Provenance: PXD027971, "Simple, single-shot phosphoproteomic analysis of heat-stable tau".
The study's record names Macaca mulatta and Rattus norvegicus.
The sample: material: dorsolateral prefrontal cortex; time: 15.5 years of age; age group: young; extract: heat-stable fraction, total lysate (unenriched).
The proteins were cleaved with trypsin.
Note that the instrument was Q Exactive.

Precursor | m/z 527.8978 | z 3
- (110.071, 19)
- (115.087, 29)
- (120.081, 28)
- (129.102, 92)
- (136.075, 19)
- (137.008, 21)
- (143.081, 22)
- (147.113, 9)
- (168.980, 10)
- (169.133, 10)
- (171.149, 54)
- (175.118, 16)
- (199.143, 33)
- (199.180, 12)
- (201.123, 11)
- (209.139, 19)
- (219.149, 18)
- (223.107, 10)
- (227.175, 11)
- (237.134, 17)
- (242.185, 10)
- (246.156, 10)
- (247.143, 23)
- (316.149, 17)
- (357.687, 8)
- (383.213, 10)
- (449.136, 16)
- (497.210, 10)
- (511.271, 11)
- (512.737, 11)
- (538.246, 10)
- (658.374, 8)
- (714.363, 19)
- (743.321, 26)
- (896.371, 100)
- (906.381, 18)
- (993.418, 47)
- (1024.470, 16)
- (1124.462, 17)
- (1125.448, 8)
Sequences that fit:
#1 AASDLMSYCEQHAR | 99%
Chemical formula: C64H100N20O23S2 | Monoisotopic mass: 1580.6712 Da | Precursor mass error: +0.3 ppm | Bonds covered: 9 of 13 | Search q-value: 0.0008 | Taxon: Macaca mulatta | Order taken from the database: S3-L5, C9-E10
Labelled peaks: 993.418 y8; 115.087 a2; 743.321 y6; 143.081 b2; 110.071 imm H; 136.075 imm Y; 906.381 y7; 316.149 SDL internal; 1124.462 y9; 175.118 y1; 511.271 y4; 383.213 y3; 246.156 y2; 497.210 y8^2